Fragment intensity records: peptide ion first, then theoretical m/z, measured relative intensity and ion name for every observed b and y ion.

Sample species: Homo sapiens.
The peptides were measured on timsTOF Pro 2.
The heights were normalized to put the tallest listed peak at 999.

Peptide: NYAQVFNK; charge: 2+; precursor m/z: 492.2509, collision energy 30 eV
261.156 631 "y2", 278.114 475 "b2", 349.151 439 "b3", 408.224 567 "y3", 507.293 744 "y4"
576.278 694 "b5", 635.351 617 "y5", 706.388 999 "y6", 723.346 468 "b6", 869.452 617 "y7"

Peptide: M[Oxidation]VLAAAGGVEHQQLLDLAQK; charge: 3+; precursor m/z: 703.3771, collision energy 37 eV
247.111 219 "b2", 275.171 106 "y2", 346.208 293 "y3", 360.195 361 "b3", 431.232 189 "b4"
459.293 277 "y4", 502.269 112 "b5", 573.307 175 "b6", 574.320 211 "y5", 597.336 132 "y10++"
654.822 271 "b13++", 687.404 353 "y6", 711.391 185 "y12++", 739.902 162 "y13++", 768.412 251 "y14++"
800.488 247 "y7", 803.931 592 "y15++", 839.450 441 "y16++", 874.968 299 "y17++", 917.480 108 "b18++"
928.546 46 "y8", 931.510 999 "y18++", 981.044 175 "y19++", 1056.605 114 "y9", 1193.664 142 "y10"
1322.706 82 "y11"

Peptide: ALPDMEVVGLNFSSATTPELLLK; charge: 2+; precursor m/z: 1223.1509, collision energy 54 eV
260.197 274 "y2", 373.281 599 "y3", 397.208 27 "b4", 486.365 220 "y4", 528.249 304 "b5"
615.408 162 "y5", 657.291 268 "b6", 712.460 737 "y6", 756.360 999 "b7", 813.508 364 "y7"
855.428 809 "b8", 912.450 472 "b9", 914.556 162 "y8", 985.593 217 "y9", 1025.534 545 "b10"
1072.625 120 "y10", 1139.577 160 "b11", 1159.657 171 "y11", 1286.645 27 "b12", 1306.725 439 "y12"
1420.768 162 "y13", 1531.746 27 "b15", 1533.852 162 "y14", 1590.874 90 "y15", 1632.794 126 "b16"
1689.942 114 "y16"